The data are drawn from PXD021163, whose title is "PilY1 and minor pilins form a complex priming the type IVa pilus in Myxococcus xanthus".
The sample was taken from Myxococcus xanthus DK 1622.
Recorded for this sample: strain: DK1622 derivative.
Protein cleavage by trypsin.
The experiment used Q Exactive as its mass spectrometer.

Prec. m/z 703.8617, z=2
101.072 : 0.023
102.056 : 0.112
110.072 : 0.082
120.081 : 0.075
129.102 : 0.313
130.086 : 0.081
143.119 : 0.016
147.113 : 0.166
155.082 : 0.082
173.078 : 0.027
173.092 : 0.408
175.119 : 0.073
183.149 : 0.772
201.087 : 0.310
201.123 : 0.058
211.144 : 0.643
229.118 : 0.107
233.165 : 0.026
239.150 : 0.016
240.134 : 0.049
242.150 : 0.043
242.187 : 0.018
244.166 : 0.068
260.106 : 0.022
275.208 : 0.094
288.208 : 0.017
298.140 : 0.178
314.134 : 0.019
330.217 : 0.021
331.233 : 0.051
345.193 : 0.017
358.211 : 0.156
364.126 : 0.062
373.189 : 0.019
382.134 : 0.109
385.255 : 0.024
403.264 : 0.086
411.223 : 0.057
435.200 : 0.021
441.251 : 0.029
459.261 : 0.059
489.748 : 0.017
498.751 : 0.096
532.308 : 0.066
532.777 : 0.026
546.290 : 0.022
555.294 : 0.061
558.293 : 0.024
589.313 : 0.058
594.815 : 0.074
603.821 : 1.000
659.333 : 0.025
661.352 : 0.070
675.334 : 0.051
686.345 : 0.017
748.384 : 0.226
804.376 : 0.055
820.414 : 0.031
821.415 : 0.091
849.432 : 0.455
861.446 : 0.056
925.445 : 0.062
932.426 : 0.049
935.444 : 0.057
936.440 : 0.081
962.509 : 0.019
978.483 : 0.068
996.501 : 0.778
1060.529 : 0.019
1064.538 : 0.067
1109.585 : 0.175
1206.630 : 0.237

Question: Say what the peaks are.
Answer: y1 +K at 147.113, y2 +K at 275.208, y3 +Q at 403.264, y4 +E at 532.308, y5 +E at 661.352, y6 +S at 748.384, y7 +T at 849.432, y8 +F at 996.501, y8(2+) at 498.751, y9 +L at 1109.585, y9(2+) at 555.294, y10 +P at 1206.630, y10(2+) at 603.821, b2 +AE at 201.087, b3 +P at 298.140, b4 +L at 411.223, b5 +F at 558.293, y1-H2O at 129.102, y1-NH3 at 130.086, y3-H2O at 385.255, y8-H2O at 978.483, y8-H2O(2+) at 489.748, y9-H2O(2+) at 546.290, y10-H2O(2+) at 594.815, a2 at 173.092, int. PL-CO at 183.149, int. PL at 211.144, int. PLF at 358.211, int. PLFT at 459.261, int. PLFTSE at 675.334, Imm-Q at 101.072, Imm-E at 102.056, Imm-F at 120.081

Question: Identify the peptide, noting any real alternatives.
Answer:
* AEPLFTSEEQKK [0.99]

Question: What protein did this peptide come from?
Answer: NADH dehydrogenase I, E subunit (MXAN_1086, Q1DDC7), residues 2 to 13.